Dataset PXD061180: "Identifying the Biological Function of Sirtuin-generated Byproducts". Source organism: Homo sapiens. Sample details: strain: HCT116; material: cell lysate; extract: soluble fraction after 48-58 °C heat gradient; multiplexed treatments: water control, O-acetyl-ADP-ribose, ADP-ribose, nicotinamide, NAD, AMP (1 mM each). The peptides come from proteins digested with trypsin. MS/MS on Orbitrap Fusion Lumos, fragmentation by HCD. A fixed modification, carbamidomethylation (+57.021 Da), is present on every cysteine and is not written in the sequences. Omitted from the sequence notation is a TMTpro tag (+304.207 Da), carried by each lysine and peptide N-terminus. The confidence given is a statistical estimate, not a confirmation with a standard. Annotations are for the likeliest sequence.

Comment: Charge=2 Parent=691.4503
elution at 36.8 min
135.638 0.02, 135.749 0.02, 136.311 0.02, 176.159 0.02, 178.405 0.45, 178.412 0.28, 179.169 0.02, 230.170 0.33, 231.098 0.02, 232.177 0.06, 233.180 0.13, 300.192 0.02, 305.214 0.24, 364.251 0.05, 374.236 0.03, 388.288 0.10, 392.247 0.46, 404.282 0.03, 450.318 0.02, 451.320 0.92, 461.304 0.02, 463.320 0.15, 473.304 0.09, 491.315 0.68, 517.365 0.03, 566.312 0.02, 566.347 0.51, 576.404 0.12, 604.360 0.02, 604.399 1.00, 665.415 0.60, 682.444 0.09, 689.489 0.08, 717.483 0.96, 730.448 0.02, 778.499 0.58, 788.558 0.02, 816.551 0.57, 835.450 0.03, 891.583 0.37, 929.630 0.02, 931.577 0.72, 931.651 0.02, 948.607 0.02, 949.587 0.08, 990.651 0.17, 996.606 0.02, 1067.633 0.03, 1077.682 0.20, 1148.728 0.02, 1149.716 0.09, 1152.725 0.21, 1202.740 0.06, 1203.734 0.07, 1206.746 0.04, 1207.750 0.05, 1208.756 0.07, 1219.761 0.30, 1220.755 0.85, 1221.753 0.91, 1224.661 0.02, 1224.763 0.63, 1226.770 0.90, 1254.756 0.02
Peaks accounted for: b3 (604.399), b4 (717.483), y1 (451.320), b6 (931.577), b2 (491.315), y3 (665.415), y4 (778.499), b5 (816.551), y2 (566.347), b1 (392.247), y5 (891.583), tag ion (305.214), y6 (990.651), a2 (463.320), a3 (576.404), b2-H2O (473.304), precursor-H2O^2 (682.444), a4 (689.489), a1 (364.251), a5 (788.558)
Call: SVIIVDK (0.99)
Precursor error: +1.7 ppm | Cleavages seen: 6 of 6 | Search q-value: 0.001 | Protein: Transferrin receptor protein 1 (TFRC, P02786) | Organism: Homo sapiens | Observed mass: 1380.886 Da | Specificity: one end was not made by the enzyme